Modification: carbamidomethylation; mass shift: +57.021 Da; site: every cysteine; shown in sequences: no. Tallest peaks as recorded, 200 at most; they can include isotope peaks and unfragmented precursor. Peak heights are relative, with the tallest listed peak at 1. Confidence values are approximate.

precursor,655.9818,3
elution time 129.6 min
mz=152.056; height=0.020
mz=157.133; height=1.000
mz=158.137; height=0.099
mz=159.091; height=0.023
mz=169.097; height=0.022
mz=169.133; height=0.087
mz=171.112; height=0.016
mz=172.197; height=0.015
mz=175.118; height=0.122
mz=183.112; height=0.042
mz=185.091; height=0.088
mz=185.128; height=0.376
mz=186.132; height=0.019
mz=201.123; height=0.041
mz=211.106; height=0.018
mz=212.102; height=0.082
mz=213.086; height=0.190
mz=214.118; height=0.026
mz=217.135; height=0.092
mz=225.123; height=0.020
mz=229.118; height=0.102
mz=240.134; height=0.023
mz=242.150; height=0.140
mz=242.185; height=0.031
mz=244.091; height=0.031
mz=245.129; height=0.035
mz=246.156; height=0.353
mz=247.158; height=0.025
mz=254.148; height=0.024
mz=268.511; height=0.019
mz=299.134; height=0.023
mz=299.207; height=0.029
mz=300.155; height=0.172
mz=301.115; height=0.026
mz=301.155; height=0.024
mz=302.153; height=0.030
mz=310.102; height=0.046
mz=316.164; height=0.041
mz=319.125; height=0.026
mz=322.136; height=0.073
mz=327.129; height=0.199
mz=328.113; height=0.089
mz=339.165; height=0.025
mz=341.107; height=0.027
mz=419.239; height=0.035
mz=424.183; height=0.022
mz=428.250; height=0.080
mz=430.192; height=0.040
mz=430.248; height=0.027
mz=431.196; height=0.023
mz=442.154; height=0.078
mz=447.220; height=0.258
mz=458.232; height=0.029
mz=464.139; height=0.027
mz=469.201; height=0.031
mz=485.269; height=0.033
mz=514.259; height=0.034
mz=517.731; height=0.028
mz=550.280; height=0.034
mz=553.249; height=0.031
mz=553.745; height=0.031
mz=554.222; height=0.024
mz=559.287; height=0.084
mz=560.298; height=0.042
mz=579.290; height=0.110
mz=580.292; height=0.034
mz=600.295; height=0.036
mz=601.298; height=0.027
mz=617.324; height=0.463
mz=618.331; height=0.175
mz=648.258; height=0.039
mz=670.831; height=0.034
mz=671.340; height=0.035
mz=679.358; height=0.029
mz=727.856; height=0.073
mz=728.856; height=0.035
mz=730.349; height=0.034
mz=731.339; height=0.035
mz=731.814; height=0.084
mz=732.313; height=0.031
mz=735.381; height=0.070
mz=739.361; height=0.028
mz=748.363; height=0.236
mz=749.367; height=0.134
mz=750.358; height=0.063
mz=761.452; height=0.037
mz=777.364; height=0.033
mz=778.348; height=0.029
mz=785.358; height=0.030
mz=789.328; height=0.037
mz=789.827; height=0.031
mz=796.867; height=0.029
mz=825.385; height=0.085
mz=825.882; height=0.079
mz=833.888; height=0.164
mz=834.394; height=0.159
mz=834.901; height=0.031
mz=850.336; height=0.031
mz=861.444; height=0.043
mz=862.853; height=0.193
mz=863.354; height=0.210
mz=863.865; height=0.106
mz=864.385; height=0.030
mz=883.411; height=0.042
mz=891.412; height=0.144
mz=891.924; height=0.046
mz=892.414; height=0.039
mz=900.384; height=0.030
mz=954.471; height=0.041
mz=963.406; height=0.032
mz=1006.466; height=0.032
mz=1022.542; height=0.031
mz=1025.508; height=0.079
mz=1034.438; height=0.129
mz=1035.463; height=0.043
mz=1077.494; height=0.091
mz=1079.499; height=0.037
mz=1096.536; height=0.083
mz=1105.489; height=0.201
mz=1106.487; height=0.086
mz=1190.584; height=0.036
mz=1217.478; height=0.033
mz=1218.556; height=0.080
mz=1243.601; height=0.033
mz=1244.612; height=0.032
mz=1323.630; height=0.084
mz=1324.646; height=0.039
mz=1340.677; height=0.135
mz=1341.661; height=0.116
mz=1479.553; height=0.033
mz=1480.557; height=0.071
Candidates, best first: unassigned
Neutral mass: 1964.924 Da

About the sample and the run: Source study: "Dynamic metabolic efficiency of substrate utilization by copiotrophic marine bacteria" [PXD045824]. Species in the dataset: Alteromonas macleodii and Ruegeria pomeroyi DSS-3. Sample conditions: strain: DSS-3; material: cells; medium: acetate. Protease: trypsin. Instrument for these spectra: Orbitrap Fusion.